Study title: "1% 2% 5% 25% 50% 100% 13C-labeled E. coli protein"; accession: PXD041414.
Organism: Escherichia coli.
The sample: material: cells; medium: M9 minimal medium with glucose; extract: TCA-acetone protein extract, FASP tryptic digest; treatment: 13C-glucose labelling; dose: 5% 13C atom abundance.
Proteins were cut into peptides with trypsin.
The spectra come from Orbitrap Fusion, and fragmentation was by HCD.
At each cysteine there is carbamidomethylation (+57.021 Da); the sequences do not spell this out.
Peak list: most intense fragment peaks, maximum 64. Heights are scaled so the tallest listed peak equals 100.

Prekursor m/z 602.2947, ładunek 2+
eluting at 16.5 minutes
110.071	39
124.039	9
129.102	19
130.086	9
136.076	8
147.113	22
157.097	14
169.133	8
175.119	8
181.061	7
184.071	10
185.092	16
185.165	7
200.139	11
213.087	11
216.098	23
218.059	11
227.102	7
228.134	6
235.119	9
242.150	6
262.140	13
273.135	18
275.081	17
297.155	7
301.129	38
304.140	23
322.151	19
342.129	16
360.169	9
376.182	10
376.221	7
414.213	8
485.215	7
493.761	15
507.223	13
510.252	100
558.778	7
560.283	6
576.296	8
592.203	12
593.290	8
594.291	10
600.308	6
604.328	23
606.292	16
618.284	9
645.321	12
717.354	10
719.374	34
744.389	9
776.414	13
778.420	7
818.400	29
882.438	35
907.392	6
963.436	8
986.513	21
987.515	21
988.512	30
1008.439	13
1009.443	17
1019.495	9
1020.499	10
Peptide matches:
- SPHYIVMNDK, probability 99%
Formula: C53H82N14O16S
Explained intensity: 53%
Bond coverage: 9 of 9
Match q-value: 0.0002
Protein match: Glutamate/gamma-aminobutyrate antiporter (gadC, P58229)
Location: 500-509
Organism: Escherichia coli
Neutral mass: 1202.575 Da
Fragment matches: imm. H at 110.071; y1-H2O at 129.102; y1-NH3 at 130.086; imm. Y at 136.076; y1 at 147.113; a2 at 157.097; b2 at 185.092; PH internal at 235.119; y2 at 262.140; HY-CO internal at 273.135; HY internal at 301.129; b3-H2O at 304.140; b3 at 322.151; y3 at 376.182; YIV internal at 376.221; HYI internal at 414.213; b4 at 485.215; y4 at 507.223; y8++ at 510.252; y9++ at 558.778; parent-H2O++ at 593.290; y5 at 606.292; y6 at 719.374; y7 at 882.438; y8 at 1019.495; y8 isotope at 1020.499
Apparently also in the isolation window: GCGITVDQAER (2+, m/z 603.28): y1 at 175.119; b2 at 218.059; b3 at 275.081; y5 at 618.284; y6 at 717.354; y7 at 818.400